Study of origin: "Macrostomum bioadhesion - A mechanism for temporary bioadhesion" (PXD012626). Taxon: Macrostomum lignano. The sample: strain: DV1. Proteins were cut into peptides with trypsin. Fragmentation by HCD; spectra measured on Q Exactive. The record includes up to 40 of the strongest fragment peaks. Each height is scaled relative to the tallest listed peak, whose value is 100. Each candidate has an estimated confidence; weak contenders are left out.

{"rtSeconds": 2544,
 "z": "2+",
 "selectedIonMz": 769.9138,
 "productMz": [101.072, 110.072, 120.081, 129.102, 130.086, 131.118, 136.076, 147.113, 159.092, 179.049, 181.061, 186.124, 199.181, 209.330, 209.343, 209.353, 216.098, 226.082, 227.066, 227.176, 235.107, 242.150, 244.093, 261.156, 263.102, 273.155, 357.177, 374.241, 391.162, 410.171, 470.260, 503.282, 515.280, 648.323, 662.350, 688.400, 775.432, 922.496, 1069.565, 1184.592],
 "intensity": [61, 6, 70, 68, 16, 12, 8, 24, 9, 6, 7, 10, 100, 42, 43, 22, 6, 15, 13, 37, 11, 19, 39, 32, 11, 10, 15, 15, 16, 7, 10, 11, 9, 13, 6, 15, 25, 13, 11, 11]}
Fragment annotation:
m/z 147.113: y1
m/z 261.156: y2
m/z 374.241: y3
m/z 503.282: y4
m/z 688.400: y6
m/z 775.432: y7
m/z 922.496: y8
m/z 1069.565: y9
m/z 1184.592: y10
m/z 227.176: b2
m/z 470.260: b4
m/z 129.102: y1-H2O
m/z 130.086: y1-NH3
m/z 648.323: y11-NH3++
m/z 199.181: a2
m/z 186.124: int. GK
m/z 216.098: int. QD-CO
m/z 235.107: int. FS
m/z 242.150: int. LQ
m/z 244.093: int. QD
m/z 263.102: int. DF
m/z 273.155: int. SGK
m/z 357.177: int. LQD
m/z 391.162: int. QDF
m/z 410.171: int. DFF
m/z 101.072: immonium Q
m/z 120.081: immonium F
Likeliest peptide: LLQDFFSGKELNK, very high
PTMs: none; Theoretical neutral mass: 1537.8140 Da; Bonds covered: 10 of 12; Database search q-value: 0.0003; Neutral mass: 1537.813 Da; Residues the ladder does not order: G8-K9